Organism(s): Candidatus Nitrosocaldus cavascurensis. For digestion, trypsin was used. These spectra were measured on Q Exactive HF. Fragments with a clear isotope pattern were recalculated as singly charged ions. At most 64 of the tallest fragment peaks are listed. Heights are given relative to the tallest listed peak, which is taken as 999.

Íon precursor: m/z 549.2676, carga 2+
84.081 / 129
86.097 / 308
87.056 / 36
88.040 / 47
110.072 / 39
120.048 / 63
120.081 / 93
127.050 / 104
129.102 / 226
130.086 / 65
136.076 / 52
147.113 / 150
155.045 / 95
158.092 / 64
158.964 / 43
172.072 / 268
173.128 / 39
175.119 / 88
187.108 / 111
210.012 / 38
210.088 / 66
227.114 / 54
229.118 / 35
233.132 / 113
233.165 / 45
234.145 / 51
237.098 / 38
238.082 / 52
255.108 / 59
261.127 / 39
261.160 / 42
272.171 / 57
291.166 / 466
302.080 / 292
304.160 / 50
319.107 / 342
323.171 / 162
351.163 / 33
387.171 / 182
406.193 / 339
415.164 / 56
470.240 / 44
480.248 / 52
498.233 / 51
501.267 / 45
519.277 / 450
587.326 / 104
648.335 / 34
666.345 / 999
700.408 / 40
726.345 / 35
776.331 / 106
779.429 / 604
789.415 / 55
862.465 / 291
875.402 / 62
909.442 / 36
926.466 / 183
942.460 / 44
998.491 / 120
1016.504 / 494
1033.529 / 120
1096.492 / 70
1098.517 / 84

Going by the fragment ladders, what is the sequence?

Given a precursor m/z of 549.2676 and a charge of 2+, the neutral mass equals 1096.521 Da.

y series, read from the C-terminus, beginning at water plus a proton (19.018):
y1 147.113: +128.095 = K
y2 234.145: +87.032 = S
y3 291.166: +57.021 = G
y4 406.193: +115.027 = a mass that would fit D
y5 519.277: +113.084 = L/I
y6 666.345: +147.068 = F
y7 779.429: +113.084 = L/I
y8 926.466: +147.037 = M(+15.99)
Step from the last y ion to MH+: 171.06 = possibly G + N

b series, reading in from the N-terminus, initial value a proton (1.007):
b2 172.072: +171.065 = possibly G + N
b3 319.107: +147.035 = M(+15.99)

The steps fix <gap 171.065>M(ox)LFL<gap 115.027>GSK, where a mass stands for residues that they leave open. L is written for L/I.

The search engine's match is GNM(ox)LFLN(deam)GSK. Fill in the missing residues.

- GN: calculated 171.064, observed 171.065
- N(deam): calculated 115.027, observed 115.027
The whole peptide comes to 1096.522 Da, against 1096.521 measured.

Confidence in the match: 99%
Ions assigned:
147.113,y1
234.145,y2
291.166,y3
406.193,y4
519.277,y5
666.345,y6
779.429,y7
926.466,y8
172.072,b2
319.107,b3
129.102,y1-H2O
130.086,y1-NH3
501.267,y5-H2O
648.335,y6-H2O
862.465,y8-CH4SO
909.442,y8-NH3
155.045,b2-NH3
255.108,b3-CH4SO
302.080,b3-NH3
415.164,b4-NH3
229.118,int. LN(deam)
233.132,int. M(ox)L-CO
233.165,int. LF-CO
261.127,int. M(ox)L
261.160,int. LF
84.081,K-NH3 immonium
86.097,L/I immonium
87.056,N immonium
120.081,F immonium